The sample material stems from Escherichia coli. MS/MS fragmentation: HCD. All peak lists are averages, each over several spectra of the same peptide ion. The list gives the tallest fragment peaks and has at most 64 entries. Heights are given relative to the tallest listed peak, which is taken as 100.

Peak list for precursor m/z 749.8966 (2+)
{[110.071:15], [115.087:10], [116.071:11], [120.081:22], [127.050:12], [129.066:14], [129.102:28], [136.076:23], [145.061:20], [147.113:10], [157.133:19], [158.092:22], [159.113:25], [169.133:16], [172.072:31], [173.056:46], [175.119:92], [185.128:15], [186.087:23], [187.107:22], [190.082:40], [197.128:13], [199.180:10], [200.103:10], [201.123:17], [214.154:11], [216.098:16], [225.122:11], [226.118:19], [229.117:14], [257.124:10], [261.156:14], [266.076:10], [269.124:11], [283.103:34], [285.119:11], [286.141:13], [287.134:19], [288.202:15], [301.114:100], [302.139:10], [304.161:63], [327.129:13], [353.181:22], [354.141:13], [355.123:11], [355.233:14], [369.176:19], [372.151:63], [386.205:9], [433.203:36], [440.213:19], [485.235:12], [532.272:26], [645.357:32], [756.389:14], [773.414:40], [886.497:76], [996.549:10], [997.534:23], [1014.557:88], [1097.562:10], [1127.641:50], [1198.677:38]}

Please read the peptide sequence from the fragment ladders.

The uncharged mass of the precursor at m/z 749.8966 (2+) is 1497.779 Da.

y ions, from the C-terminus, starting at water plus a proton (19.018):
y1 175.119: +156.101 = R
y2 304.161: +129.042 = E
y3 433.203: +129.042 = E
y4 532.272: +99.069 = V
y5 645.357: +113.085 = L/I
y6 773.414: +128.057 = Q
y7 886.497: +113.083 = L/I
y8 1014.557: +128.060 = Q
y9 1127.641: +113.084 = L/I
y10 1198.677: +71.036 = A
Remaining mass between the last y ion and MH+: 300.11 = a gap, perhaps H + Y, or N + W

In the b series, reading runs from the N-terminus and begins at a proton (1.007):
b2 173.056: +172.049 = a gap, perhaps D + G
b3 301.114: +128.058 = Q
b4 372.151: +71.037 = A
b5 485.235: +113.084 = L/I

Sequence with mass gaps: {172.049}QALQLQLVEER. Each L may be isoleucine.

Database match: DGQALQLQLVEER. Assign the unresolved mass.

The gap of 172.049 is DG, calculated 172.048.
The peptide's calculated mass is 1497.779 Da.

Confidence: firm, 99%
Matched peaks: [(301.11, "b3"), (175.12, "y1"), (1014.56, "y8"), (886.50, "y7"), (304.16, "y2"), (372.15, "b4"), (1127.64, "y9"), (173.06, "b2"), (773.41, "y6"), (1198.68, "y10"), (433.20, "y3"), (283.10, "b3-H2O"), (645.36, "y5"), (532.27, "y4"), (997.53, "y8-NH3"), (186.09, "internal GQ"), (158.09, "y1-NH3"), (145.06, "a2"), (157.13, "internal AL-CO"), (287.13, "y2-NH3"), (201.12, "internal VE-CO"), (185.13, "internal AL"), (355.23, "internal LQL"), (756.39, "y6-NH3"), (229.12, "internal VE"), (354.14, "b4-H2O"), (485.24, "b5"), (355.12, "b4-NH3"), (257.12, "internal GQA"), (996.55, "y8-H2O"), (200.10, "internal QA")]